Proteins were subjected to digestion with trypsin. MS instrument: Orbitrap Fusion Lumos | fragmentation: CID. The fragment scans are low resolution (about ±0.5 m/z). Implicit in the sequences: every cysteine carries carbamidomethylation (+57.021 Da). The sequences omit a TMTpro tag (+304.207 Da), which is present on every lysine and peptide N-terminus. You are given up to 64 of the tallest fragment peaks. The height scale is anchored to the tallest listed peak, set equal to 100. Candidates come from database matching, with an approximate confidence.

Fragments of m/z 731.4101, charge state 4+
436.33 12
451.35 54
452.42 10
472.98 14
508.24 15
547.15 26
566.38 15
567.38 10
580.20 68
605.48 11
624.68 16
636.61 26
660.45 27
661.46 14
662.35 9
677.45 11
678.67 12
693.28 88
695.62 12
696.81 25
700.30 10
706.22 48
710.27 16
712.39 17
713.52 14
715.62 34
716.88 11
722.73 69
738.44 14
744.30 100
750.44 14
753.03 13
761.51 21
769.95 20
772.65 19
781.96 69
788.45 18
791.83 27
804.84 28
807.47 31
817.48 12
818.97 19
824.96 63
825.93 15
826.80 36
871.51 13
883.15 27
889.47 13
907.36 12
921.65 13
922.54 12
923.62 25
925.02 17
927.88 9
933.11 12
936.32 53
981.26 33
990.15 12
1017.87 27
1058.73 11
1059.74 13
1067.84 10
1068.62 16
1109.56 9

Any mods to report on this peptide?
No, none.

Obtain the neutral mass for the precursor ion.
Multiplying (m/z − 1.00728) by 4 gives a neutral mass of 2921.611 Da.

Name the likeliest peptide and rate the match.
EILQTYGYEHILTLHNLEK
Confidence: high, 99%

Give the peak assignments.
ion	m/z
y1	451.35
y1 isotope	452.42
b2	547.15
y2	580.20
b3	660.45
b3 isotope	661.46
y3	693.28
b15(3+)	706.22
b16(3+)	744.30
b10(2+)	769.95
b17(3+)	781.96
b4	788.45
y4	807.47
b18(3+)	824.96
b11(2+)	826.80
b5-H2O	871.51
b12(2+)	883.15
b5	889.47
y12(2+)	907.36
y13(2+)	936.32
b14(2+)	990.15
b15(2+)	1058.73
b7	1109.56

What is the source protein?
Vacuolar protein sorting-associated protein 33A (VPS33A, Q96AX1), residues 431 to 449.

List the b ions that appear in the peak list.
b2, b3, b4, b5, b7, b10, b11, b12, b14, b15, b16, b17 and b18.

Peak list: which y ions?
y1, y2, y3, y4, y12 and y13.

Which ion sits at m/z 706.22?
The m/z 706.22 peak is b15(3+), meaning the first 15 residues (EILQTYGYEHILTLH), charge 3+.